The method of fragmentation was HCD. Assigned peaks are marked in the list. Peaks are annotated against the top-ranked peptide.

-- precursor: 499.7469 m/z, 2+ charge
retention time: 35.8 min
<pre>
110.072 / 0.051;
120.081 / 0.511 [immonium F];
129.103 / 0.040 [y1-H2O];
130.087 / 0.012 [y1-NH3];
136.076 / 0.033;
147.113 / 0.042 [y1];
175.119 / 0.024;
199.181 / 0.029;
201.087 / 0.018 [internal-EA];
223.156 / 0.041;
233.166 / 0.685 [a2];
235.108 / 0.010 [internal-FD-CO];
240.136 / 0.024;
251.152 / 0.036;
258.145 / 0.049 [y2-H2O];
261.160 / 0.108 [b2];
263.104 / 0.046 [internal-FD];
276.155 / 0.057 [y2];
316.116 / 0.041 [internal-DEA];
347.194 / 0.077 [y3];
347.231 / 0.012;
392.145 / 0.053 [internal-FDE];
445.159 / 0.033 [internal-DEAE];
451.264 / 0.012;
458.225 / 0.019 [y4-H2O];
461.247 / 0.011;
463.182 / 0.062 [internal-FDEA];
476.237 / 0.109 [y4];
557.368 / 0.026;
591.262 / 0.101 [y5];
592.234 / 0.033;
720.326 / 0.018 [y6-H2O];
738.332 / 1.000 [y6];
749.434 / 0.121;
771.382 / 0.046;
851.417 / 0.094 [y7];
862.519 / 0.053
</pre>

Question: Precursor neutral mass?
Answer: The expression (m/z − 1.00728) × 2 evaluates to 997.479 Da.

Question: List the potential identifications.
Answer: FIFDEAEK
How sure: very high
Other candidates: none found

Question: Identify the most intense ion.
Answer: At m/z 738.332 the ion is y6, which denotes the last 6 residues (FDEAEK), charge 1+.

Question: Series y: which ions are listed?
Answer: y1, y2, y3, y4, y5, y6 and y7.

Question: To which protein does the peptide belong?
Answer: Torsin-3A (TOR3A, Q9H497), residues 232 to 239.

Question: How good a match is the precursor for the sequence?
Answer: +3.6 ppm, based on a calculated m/z of 499.7451.